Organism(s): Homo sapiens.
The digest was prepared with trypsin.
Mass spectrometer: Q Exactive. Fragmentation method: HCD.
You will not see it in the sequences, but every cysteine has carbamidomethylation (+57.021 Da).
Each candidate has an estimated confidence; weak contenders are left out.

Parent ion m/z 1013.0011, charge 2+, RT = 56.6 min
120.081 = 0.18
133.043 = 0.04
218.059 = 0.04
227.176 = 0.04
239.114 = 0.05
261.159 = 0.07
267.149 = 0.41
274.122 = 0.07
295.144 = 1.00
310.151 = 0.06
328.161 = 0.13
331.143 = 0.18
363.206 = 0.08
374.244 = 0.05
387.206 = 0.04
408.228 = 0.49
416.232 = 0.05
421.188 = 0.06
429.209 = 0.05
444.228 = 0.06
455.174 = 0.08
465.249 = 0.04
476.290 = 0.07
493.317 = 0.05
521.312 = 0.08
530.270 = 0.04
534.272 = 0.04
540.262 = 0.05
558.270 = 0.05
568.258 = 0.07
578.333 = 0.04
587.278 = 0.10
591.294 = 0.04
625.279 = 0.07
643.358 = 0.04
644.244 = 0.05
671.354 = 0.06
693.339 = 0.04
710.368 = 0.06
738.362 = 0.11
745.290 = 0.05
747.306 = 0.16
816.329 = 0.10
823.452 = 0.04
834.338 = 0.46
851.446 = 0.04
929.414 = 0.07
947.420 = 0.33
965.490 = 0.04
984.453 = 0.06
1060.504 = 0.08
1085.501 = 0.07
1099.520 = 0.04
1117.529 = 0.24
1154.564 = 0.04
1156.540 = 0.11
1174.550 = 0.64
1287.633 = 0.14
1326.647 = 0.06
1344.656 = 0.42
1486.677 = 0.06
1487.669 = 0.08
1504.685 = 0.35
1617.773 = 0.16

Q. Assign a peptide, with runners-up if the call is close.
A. FFILCGLGGIISCGTTHTA
Assignment confidence: 99%

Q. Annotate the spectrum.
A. 328.161 [y(3) +HTA]; 429.209 [y(4) +T]; 587.278 [y(6) +GT]; 747.306 [y(7) +C]; 834.338 [y(8) +S]; 947.420 [y(9) +I]; 1060.504 [y(10) +I]; 1117.529 [y(11) +G]; 1174.550 [y(12) +G]; 1287.633 [y(13) +L]; 1344.656 [y(14) +G]; 1504.685 [y(15) +C]; 1617.773 [y(16) +L]; 295.144 [b(2) +FF]; 408.228 [b(3) +I]; 521.312 [b(4) +L]; 738.362 [b(6) +CG]; 851.446 [b(7) +L]; 965.490 [b(9) +GG]; 310.151 [y(3)-H2O]; 816.329 [y(8)-H2O]; 929.414 [y(9)-H2O]; 1099.520 [y(11)-H2O]; 1156.540 [y(12)-H2O]; 1326.647 [y(14)-H2O]; 1486.677 [y(15)-H2O]; 267.149 [a(2)]; 493.317 [a(4)]; 710.368 [a(6)]; 823.452 [a(7)]; 218.059 [int CG]; 227.176 [int IL]; 239.114 [int TH]; 261.159 [int FI]; 274.122 [int LC]; 331.143 [int LCG]; 374.244 [int FIL]; 387.206 [int ILC]; 444.228 [int ILCG]; 534.272 [int FILC]; 120.081 [imm. F]; 133.043 [imm. C(cam)]; 1487.669 [y(15)-H2O M+1]

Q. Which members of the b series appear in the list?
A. b2, b3, b4, b6, b7 and b9.